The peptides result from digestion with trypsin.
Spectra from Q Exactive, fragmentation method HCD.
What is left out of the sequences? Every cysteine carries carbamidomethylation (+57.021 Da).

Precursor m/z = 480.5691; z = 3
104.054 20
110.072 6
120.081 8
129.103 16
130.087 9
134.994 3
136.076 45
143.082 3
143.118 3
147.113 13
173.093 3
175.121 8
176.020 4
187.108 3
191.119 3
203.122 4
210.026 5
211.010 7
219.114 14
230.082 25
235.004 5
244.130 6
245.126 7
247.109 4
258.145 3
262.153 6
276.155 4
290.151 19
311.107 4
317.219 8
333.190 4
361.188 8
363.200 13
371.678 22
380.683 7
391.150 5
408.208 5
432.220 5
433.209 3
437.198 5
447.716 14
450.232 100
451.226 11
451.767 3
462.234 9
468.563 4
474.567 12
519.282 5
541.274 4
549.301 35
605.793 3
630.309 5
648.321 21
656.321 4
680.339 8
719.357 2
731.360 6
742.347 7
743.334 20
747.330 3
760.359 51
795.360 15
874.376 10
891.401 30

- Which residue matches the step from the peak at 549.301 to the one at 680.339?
  The spacing of 131.038 matches methionine (M), whose residue mass is 131.040.

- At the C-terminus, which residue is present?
  R, that is, arginine.

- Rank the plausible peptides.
  QTRTASDMVSTSR, firm

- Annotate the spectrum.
  104.054 = imm M, 173.093 = int. TA, 175.121 = y1, 187.108 = int. VS, 245.126 = y2-NH3, 262.153 = y2, 363.200 = y3, 371.678 = b7-H2O^2, 380.683 = b7^2, 432.220 = y4-H2O, 433.209 = y4-NH3, 437.198 = b8-H2O^2, 450.232 = y4, 474.567 = parent-H2O^3, 541.274 = b5-NH3, 549.301 = y5, 605.793 = y11^2, 656.321 = y12^2, 680.339 = y6, 742.347 = b7-H2O, 743.334 = b7-NH3, 760.359 = b7, 795.360 = y7, 874.376 = b8-NH3, 891.401 = b8

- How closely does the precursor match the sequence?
  The calculated m/z is 480.5684, so the error is +1.4 ppm.

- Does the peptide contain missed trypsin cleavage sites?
  1 skipped, after R3.